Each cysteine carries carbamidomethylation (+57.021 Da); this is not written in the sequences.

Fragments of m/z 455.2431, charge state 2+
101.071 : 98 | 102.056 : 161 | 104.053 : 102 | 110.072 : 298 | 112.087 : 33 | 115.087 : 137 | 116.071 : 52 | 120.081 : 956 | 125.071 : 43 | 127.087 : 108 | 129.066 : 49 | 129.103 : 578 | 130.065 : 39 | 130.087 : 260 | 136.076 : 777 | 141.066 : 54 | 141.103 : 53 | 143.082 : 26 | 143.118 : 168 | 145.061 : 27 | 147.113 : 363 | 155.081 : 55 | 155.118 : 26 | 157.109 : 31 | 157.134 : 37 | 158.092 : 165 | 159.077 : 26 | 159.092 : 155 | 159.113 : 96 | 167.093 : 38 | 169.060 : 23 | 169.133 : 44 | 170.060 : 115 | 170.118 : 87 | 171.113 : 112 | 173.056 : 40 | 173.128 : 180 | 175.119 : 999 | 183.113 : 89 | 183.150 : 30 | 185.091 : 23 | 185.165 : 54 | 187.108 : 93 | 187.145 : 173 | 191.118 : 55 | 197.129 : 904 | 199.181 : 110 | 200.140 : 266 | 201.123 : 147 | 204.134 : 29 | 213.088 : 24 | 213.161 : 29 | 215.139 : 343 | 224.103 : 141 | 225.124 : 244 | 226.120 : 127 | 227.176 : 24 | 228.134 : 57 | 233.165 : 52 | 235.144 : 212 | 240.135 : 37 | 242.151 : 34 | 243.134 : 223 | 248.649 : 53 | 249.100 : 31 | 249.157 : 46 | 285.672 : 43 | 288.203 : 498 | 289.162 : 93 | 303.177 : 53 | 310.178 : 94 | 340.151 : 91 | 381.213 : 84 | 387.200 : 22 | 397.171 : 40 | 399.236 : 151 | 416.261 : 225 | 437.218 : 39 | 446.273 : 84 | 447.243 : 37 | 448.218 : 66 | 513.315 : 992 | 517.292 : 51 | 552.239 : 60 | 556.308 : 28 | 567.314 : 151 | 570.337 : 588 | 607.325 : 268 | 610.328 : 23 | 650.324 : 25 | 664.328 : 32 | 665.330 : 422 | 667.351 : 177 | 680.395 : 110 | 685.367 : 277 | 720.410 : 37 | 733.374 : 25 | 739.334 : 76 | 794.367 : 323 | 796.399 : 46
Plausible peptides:
- [Gln->pyro-Glu]-QLDGPQLR (confidence 99%)
Calculated monoisotopic mass: 908.4716 Da
Error: +0.1 ppm
Intensity explained: 36%
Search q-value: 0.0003
From protein: NOT1 (Tb10.70.6450, Q38C90)
Taxon: Trypanosoma brucei
Precursor neutral mass: 908.472 Da
Stretches of unproven order: Q1-L2
What each peak is:
175.119,y(1)
288.203,y(2)
416.261,y(3)
513.315,y(4)
570.337,y(5)
285.672,y(5)++
685.367,y(6)
225.124,b(2)
340.151,b(3)
397.171,b(4)
157.109,y(1)-H2O
158.092,y(1)-NH3
399.236,y(3)-NH3
248.649,y(4)-NH3++
667.351,y(6)-H2O
197.129,a(2)
101.071,imm(Q)
112.087,imm(R-NH3)

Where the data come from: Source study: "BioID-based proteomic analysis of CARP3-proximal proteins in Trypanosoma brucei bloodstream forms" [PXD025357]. Sample from Trypanosoma brucei. Sample conditions: material: cells; time: bloodstream form. Proteolysis: trypsin. Which instrument? Q Exactive. Where isotope peaks gave a fragment's charge, it was converted to its singly charged m/z.